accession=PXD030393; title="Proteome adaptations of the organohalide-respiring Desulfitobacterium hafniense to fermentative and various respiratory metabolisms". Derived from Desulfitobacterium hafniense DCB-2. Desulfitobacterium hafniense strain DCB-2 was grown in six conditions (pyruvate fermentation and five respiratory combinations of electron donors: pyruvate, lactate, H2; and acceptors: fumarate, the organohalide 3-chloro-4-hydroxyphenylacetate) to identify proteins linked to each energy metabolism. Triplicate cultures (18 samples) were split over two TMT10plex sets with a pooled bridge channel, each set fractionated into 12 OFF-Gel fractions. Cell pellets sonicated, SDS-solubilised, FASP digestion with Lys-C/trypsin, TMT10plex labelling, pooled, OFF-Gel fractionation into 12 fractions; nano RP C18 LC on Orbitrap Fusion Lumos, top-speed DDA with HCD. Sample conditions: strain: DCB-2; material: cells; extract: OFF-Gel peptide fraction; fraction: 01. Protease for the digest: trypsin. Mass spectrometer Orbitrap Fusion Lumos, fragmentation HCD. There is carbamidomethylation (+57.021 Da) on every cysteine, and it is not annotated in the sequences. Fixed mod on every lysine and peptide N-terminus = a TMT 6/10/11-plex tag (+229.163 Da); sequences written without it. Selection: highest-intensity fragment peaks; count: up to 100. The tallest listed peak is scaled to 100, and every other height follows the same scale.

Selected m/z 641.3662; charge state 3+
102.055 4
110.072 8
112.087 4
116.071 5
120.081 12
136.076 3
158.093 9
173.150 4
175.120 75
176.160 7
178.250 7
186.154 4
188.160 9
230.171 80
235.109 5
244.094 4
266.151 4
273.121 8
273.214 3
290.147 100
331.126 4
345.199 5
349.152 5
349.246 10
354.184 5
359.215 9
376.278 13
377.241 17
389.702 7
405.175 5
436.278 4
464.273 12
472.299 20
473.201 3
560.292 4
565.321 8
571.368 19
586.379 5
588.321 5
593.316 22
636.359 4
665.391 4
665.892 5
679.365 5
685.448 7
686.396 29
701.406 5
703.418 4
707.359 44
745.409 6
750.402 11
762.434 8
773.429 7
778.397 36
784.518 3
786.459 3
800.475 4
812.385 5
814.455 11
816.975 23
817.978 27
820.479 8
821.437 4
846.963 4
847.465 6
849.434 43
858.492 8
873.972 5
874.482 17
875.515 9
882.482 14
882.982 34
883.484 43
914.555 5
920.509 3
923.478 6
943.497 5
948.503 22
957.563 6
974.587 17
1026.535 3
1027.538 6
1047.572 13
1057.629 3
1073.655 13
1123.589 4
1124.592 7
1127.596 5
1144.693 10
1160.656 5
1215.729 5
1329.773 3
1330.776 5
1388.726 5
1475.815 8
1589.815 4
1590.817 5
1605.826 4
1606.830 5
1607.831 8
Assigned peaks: 175.120 [y1], 290.147 [y2], 405.175 [y3], 762.434 [y4], 875.515 [y5], 974.587 [y6], 1073.655 [y7], 1144.693 [y8], 1215.729 [y9], 1329.773 [y10], 665.391 [y10++], 773.429 [y12++], 377.241 [b1], 464.273 [b2], 593.316 [b3], 707.359 [b4], 778.397 [b5], 849.434 [b6], 948.503 [b7], 1047.572 [b8], 1160.656 [b9], 816.975 [b11++], 874.482 [b12++], 158.093 [y1-NH3], 273.121 [y2-NH3], 745.409 [y4-NH3], 858.492 [y5-NH3], 957.563 [y6-NH3], 349.246 [a1], 436.278 [a2], 565.321 [a3], 679.365 [a4], 750.402 [a5], 821.437 [a6], 920.509 [a7], 244.094 [int(EN)], 331.126 [int(SEN)], 586.379 [int(IKD)], 588.321 [int(KDD)], 685.448 [int(VIKD)], 701.406 [int(IKDD)], 102.055 [immonium E], 112.087 [immonium R-NH3], 120.081 [immonium F], 230.171 [whole tag], 665.892 [y10++ isotope], 1330.776 [y10 isotope]
Interpretation: FSENAAVVIKDDR (secure)
Molecular formula: C79[13C]8H142N20[15N]2O26; Monoisotopic mass: 1921.0675 Da; Bond coverage: 12 of 12; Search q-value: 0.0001; Protein: Large ribosomal subunit protein uL14 (rplN, B8G1X6); Position in protein: 79-91; Species: Desulfitobacterium hafniense; Stretches of unproven order: none